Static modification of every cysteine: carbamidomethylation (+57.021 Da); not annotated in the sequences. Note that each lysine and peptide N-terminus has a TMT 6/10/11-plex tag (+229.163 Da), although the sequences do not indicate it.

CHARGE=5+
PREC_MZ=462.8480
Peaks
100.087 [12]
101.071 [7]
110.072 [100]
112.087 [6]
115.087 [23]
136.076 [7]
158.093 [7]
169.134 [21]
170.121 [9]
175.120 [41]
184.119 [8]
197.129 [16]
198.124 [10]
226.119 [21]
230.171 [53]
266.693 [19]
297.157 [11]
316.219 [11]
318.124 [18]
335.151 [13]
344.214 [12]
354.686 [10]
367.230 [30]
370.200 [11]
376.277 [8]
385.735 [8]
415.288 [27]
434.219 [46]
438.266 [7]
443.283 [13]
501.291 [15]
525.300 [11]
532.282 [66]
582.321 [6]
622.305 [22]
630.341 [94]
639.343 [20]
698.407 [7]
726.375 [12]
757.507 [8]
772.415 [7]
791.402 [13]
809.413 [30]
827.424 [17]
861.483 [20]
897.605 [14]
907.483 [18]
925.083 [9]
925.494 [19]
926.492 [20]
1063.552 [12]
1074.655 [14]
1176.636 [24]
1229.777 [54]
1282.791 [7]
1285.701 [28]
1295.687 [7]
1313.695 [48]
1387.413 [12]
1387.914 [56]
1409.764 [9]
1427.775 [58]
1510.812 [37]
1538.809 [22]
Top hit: HASGGSTVHIHPQAAPVVCR (prob. 0.99)
PTMs: only the fixed ones | Molecular formula: C96[13C]4H161N32[15N]O28S | Theoretical neutral mass: 2309.2014 Da | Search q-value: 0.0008 | Taxon: Homo sapiens | Measured neutral mass: 2309.204 Da | Order taken from the database: P12-Q13, P16-V17
Explained peaks: 101.071 (imm. Q), 110.072 (imm. H), 112.087 (imm. R-17), 158.093 (y1-17), 169.134 (int. PV-28), 175.120 (y1), 184.119 (b1^2+), 197.129 (int. PV), 198.124 (int. PQ-28), 226.119 (int. PQ), 230.171 (cleaved tag), 297.157 (int. PQA), 318.124 (y2-17), 335.151 (y2), 354.686 (b6-18^2+), 367.230 (b1), 434.219 (y3), 438.266 (b2), 525.300 (b3), 532.282 (b9^2+), 582.321 (b4), 630.341 (y5), 639.343 (b5), 726.375 (b6), 772.415 (y7), 809.413 (b7-18), 827.424 (b7), 926.492 (b8), 1063.552 (b9), 1176.636 (b10), 1285.701 (a11), 1295.687 (b11-18), 1313.695 (b11), 1510.812 (a13), 1538.809 (b13)

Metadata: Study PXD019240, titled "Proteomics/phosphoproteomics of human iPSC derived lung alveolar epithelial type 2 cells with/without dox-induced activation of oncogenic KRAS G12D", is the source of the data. Organism(s): Homo sapiens. Sample conditions: strain: iPSC line with NKX2-1 GFP and SFTPC tdTomato reporters; material: iPSC-derived alveolar epithelial type 2 cells; genotype: doxycycline-inducible KRAS G12D in AAVS1; extract: whole proteome; tmt mix: doxycycline vs vehicle. Peptides were produced with trypsin as the protease. The experiment used Q Exactive HF-X as its mass spectrometer. Multiply charged fragments may be listed at their singly charged m/z, since the data were charge-deconvoluted.